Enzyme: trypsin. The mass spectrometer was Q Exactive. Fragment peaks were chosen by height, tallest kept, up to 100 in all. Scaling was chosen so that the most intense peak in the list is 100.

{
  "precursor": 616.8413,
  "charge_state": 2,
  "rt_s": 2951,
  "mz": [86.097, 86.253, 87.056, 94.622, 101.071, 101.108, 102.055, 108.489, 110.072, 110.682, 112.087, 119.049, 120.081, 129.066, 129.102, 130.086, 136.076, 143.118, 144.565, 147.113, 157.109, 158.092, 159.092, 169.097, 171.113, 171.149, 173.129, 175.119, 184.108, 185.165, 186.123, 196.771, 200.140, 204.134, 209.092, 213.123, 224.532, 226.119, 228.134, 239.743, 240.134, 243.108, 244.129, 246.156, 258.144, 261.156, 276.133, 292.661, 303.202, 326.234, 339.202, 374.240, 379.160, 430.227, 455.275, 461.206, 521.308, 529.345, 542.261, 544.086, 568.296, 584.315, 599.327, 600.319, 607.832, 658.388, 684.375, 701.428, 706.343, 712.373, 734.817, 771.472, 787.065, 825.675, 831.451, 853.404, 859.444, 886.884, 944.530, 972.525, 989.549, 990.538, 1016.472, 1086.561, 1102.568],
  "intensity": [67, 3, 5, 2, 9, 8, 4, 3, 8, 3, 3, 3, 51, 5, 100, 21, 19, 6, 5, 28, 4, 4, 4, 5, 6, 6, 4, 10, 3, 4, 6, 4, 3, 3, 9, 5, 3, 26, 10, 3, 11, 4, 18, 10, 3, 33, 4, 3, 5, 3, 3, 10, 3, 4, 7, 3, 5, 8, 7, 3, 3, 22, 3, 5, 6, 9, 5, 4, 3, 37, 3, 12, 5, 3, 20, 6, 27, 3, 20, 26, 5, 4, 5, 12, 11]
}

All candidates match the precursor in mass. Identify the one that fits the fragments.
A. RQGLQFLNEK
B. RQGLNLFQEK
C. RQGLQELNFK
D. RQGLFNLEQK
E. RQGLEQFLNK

E = RQGLEQFLNK.

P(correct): 0.99
Assignments:
- imm(L/I), 86.097
- imm(N), 87.056
- imm(Q), 101.071
- imm(K), 101.108
- imm(E), 102.055
- imm(R-NH3), 112.087
- imm(F), 120.081
- y_1-H2O, 129.102
- y_1-NH3, 130.086
- internal GL-CO, 143.118
- y_1, 147.113
- internal GL, 171.113
- internal LN-CO, 200.140
- internal LN, 228.134
- y_2-NH3, 244.129
- y_2, 261.156
- internal QF, 276.133
- b_5(2+), 292.661
- y_3, 374.240
- b_7(2+), 430.227
- b_4, 455.275
- y_4, 521.308
- b_5, 584.315
- precursor-H2O(2+), 607.832
- a_6, 684.375
- b_6, 712.373
- a_7, 831.451
- b_7, 859.444
- a_8, 944.530
- b_8, 972.525
- b_9, 1086.561